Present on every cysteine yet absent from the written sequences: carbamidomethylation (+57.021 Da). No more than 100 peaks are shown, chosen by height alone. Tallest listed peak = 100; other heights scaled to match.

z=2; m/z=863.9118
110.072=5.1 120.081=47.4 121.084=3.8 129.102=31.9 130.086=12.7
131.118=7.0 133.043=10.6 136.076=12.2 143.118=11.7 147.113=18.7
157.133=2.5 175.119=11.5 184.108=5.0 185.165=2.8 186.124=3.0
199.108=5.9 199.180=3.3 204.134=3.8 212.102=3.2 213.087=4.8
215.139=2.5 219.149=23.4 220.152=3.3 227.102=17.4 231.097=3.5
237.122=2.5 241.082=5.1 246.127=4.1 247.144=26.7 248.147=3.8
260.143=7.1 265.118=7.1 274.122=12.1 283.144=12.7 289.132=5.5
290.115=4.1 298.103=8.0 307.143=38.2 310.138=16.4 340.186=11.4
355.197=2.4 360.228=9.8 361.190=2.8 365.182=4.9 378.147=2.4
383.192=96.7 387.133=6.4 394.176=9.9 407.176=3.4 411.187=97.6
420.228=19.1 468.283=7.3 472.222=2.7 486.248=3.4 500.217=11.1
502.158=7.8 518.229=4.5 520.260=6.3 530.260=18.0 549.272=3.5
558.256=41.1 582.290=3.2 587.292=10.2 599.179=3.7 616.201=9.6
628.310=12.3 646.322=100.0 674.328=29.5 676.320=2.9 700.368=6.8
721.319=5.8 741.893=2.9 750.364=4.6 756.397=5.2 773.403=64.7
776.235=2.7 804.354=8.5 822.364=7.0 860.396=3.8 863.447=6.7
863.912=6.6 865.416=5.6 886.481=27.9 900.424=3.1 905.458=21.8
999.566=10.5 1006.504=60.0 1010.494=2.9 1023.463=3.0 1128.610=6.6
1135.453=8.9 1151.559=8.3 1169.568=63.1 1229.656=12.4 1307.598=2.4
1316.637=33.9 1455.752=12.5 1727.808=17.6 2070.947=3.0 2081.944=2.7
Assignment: (-17.03)-QEGLFYTMKPELCK (99%)
Formula: C78H119N17O23S2
Calculated monoisotopic mass: 1725.8106 Da
Bonds covered: 11 of 13
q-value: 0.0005
Order not fixed by the main ion series: Q1-E2, M8-K9
Annotation: 120.08 -> immonium F; 121.08 -> immonium F 13C; 129.10 -> y1-H2O; 130.09 -> y1-NH3; 133.04 -> immonium C(cam); 136.08 -> immonium Y; 147.11 -> y1; 199.11 -> int(PE-CO); 213.09 -> a2; 227.10 -> int(PE); 237.12 -> int(YT-CO); 241.08 -> b2; 246.13 -> int(LC-CO); 260.14 -> int(MK); 265.12 -> int(YT); 274.12 -> int(LC); 289.13 -> y2-H2O; 290.12 -> y2-NH3; 298.10 -> b3; 307.14 -> y2; 340.19 -> int(PEL); 355.20 -> int(KPE); 361.19 -> int(TMK); 383.19 -> a4; 411.19 -> b4; 420.23 -> y3; 468.28 -> int(KPEL); 500.22 -> int(PELC); 530.26 -> a5; 549.27 -> y4; 558.26 -> b5; 628.31 -> y5-H2O; 646.32 -> y5; 721.32 -> b6; 804.35 -> b7-H2O; 822.36 -> b7; 863.91 -> prec++; 905.46 -> y7; 1006.50 -> y8; 1151.56 -> y9-H2O; 1169.57 -> y9; 1307.60 -> b11; 1316.64 -> y10

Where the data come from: The study's record names Spodoptera frugiperda and Trichoplusia ni. Digested with trypsin. Note that fragments of known charge are reported as if singly charged.